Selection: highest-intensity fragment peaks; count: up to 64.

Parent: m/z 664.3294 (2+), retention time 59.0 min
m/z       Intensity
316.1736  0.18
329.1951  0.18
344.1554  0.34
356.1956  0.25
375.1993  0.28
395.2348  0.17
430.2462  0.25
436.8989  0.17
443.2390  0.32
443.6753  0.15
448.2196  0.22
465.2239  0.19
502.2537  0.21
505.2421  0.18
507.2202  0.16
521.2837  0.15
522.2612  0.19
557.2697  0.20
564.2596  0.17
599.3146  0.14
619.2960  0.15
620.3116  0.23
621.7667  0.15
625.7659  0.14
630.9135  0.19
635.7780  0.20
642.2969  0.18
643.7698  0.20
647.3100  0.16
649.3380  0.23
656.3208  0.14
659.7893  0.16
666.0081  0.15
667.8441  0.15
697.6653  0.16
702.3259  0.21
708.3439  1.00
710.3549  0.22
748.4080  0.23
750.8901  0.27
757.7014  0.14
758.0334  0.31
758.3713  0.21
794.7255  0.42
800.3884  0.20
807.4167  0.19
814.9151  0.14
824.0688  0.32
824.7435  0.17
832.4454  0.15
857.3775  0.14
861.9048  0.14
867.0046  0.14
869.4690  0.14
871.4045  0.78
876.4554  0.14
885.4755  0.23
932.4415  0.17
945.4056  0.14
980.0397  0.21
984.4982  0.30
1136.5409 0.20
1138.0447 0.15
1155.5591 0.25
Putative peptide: TAGNLYWFEAR
Confidence: firm, 99%
Mods: none; Precursor mass error: +6.4 ppm; Explained intensity: 27%; Bond coverage: 6 of 10; Neutral mass: 1326.644 Da
Fragment ions:
375.1993: y3
522.2612: y4
708.3439: y5
871.4045: y6
984.4982: y7
1155.5591: y9
344.1554: b4
620.3116: b6
505.2421: y4-NH3
448.2196: int. GNLY

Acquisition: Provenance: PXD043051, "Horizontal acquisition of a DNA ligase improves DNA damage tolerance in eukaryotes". Source organism: Adineta vaga. Sample details: material: whole animal soluble protein extract. Digestion: trypsin. Mass spectrometer: timsTOF Pro.